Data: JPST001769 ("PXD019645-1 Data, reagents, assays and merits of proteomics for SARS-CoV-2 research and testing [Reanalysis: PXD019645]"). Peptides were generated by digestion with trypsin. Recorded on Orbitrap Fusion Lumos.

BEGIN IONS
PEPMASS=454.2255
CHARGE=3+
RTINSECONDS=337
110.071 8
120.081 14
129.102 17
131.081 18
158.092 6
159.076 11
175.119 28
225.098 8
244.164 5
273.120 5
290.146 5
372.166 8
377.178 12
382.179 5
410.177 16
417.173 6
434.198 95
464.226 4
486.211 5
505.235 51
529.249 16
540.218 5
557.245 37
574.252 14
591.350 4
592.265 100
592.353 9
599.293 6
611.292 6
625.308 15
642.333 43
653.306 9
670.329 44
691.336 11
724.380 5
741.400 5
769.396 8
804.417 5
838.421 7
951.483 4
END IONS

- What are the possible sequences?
  ANSHFLVSAGSDR (confidence 99%)

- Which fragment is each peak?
  imm. H at 110.071, imm. F at 120.081, int(SA-28) at 131.081, a2 at 158.092, int(SA) at 159.076, y1 at 175.119, int(SH) at 225.098, b3 at 273.120, y2 at 290.146, int(SHF) at 372.166, y3 at 377.178, b4 at 410.177, y4-17 at 417.173, y4 at 434.198, int(NSHF) at 486.211, y5 at 505.235, a5 at 529.249, b5-17 at 540.218, b5 at 557.245, y6-18 at 574.252, y6 at 592.265, a6 at 642.333, b6-17 at 653.306, b6 at 670.329, y7 at 691.336, a7 at 741.400, b7 at 769.396, y8 at 804.417, b8-18 at 838.421, y9 at 951.483

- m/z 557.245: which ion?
  m/z 557.245 is due to b5, that is, the first 5 residues (ANSHF), charge 1+.

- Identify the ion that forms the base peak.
  At m/z 592.265: y6, corresponding to the last 6 residues (SAGSDR), charge 1+.

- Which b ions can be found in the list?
  b3, b4, b5, b6 and b7.